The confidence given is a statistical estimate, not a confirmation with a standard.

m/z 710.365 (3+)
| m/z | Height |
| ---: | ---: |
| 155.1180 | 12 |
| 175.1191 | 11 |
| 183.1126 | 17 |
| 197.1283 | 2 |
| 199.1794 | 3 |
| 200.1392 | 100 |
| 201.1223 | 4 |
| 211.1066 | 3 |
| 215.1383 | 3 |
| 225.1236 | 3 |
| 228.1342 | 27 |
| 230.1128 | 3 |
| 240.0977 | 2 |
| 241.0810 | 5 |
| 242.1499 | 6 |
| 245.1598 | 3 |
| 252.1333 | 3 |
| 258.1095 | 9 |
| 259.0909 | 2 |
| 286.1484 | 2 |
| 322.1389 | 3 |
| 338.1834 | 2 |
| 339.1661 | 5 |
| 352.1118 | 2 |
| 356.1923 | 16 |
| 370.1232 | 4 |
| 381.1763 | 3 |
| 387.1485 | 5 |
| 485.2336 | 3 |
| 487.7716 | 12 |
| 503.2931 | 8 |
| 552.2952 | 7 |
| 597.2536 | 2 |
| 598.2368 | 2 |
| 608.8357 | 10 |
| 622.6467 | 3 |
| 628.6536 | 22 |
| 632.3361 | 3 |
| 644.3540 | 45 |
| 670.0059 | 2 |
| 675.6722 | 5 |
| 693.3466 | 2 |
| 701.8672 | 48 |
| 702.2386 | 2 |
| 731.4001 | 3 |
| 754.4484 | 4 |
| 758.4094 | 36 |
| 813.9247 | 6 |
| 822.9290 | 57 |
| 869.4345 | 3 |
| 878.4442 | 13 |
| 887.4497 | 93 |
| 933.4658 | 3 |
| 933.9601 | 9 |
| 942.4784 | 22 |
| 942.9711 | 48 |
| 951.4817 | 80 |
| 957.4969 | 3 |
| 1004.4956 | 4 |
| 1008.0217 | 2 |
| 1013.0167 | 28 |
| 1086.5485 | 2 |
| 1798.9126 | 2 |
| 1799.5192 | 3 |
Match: NLQEEIDALESRVESIQR (prob. 0.99)
Elemental formula: C88H149N27O34
Calculated monoisotopic mass: 2128.0760 Da
Source protein: Prefoldin subunit 4 (PFDN4, Q9NQP4)
Protein positions: 93-110
Annotation: y1 at 175.1191; y4 at 503.2931; y5 at 632.3361; y6 at 731.4001; y8^2 at 487.7716; y9^2 at 552.2952; y10^2 at 608.8357; y11^2 at 644.3540; y12^2 at 701.8672; y13^2 at 758.4094; y14^2 at 822.9290; y15^2 at 887.4497; y16^2 at 951.4817; y17^2 at 1008.0217; b2 at 228.1342; b3 at 356.1923; b4 at 485.2336; y2-NH3 at 286.1484; y9-NH3 at 1086.5485; y14-H2O^2 at 813.9247; y15-H2O^2 at 878.4442; y16-H2O^2 at 942.4784; y16-NH3^2 at 942.9711; b2-NH3 at 211.1066; b3-H2O at 338.1834; b3-NH3 at 339.1661; b5-NH3 at 597.2536; a2 at 200.1392; int(SI-H2O) at 183.1126; int(SI) at 201.1223; int(QE-CO) at 230.1128; int(QE-H2O) at 240.0977; int(EE-H2O) at 241.0810; int(LQ) at 242.1499; int(QE) at 258.1095; int(EE) at 259.0909; int(QEE) at 387.1485

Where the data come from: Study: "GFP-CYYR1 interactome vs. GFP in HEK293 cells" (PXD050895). The sample is from Homo sapiens. The study asks which proteins interact with the previously uncharacterised protein CYYR1. HEK293 cells were transfected with GFP-CYYR1 or GFP alone, and lysates were purified on GFP-Trap resin and compared by label-free quantitative proteomics, with five biological replicates per condition. GFP-Trap pull-down from transfected HEK293 lysates, on-bead trypsin/LysC digestion, C18 StageTip desalting; nanoLC (50 cm C18, 91 min gradient) on Q Exactive HF-X, data-dependent top-20 HCD, label-free quantification. Experimental condition: strain: HEK293; material: cell lysate; extract: GFP-Trap affinity pull-down. The proteins had been digested by trypsin. Fragment spectra were generated by HCD and measured on Q Exactive HF-X.